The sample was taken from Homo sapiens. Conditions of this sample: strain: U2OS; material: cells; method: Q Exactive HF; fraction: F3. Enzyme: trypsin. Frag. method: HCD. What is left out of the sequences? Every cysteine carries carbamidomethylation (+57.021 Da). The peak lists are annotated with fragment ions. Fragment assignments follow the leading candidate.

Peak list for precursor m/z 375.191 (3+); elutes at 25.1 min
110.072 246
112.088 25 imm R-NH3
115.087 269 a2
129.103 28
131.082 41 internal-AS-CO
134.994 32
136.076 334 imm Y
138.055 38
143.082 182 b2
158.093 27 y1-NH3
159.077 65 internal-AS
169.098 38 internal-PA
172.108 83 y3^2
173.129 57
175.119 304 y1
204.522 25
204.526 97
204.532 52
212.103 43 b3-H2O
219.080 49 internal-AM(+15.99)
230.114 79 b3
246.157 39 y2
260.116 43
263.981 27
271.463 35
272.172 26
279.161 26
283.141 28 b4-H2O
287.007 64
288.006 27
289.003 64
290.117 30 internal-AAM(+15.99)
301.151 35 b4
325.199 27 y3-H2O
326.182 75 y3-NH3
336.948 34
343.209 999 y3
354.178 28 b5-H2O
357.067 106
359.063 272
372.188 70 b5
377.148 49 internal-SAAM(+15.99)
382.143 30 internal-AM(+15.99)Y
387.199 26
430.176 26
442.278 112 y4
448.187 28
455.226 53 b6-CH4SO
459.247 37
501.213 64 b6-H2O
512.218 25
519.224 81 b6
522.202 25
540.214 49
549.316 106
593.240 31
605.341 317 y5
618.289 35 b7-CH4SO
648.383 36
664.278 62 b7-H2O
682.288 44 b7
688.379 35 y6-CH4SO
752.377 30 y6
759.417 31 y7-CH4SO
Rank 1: AASAAM(+15.99)YVPAR
Confidence in the match: 99%
Modifications: oxidation on M6
Share of listed intensity explained: 69%
Source protein: SH3 and multiple ankyrin repeat domains protein 1 (SHANK1, Q9Y566)
Species: Homo sapiens
Observed mass: 1122.551 Da